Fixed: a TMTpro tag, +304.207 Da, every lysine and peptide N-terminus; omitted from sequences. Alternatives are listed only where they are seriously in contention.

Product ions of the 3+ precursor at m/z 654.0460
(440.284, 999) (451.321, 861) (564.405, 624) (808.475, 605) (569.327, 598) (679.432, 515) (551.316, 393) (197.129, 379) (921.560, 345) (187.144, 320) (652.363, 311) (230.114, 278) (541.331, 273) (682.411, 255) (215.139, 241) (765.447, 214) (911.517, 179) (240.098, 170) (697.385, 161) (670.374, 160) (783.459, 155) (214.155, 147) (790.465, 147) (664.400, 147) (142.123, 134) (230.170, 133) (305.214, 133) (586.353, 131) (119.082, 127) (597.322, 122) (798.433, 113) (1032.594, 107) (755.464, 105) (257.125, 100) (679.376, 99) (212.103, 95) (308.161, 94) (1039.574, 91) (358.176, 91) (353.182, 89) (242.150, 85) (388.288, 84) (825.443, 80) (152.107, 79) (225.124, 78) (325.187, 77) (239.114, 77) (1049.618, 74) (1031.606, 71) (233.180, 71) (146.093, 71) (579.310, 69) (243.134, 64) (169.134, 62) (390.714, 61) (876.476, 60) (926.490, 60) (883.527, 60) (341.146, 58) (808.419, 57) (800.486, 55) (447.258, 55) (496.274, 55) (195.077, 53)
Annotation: 451.32 (y_1), 564.41 (y_2), 808.48 (y_4), 679.43 (y_3), 921.56 (y_5), 682.41 (b_3), 765.45 (b_4-H2O), 911.52 (b_5), 783.46 (b_4), 790.47 (y_4-H2O), 664.40 (b_3-H2O), 305.21 (whole tag), 1032.59 (y_6-NH3), 755.46 (a_4), 1039.57 (b_6), 358.18 (int(TQQ)), 1049.62 (y_6), 1031.61 (y_6-H2O), 883.53 (a_5)
Sequence: LTYTQQLEDLK
Estimated confidence: secure, 99%
Lower-ranked matches: none close
Elemental formula: C76[13C]14H148N16[15N]4O27 | Calculated monoisotopic mass: 1959.1174 Da | Mass error: -0.6 ppm | Matched intensity: 40% | Backbone bonds with an ion: 8 of 10 | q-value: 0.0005 | Measured neutral mass: 1959.116 Da

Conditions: Species sampled: Homo sapiens. Protease: trypsin. Data were collected on Q Exactive HF-X. Peaks come from MaxQuant's processed lists, in which most multiply charged fragments are given as 1+.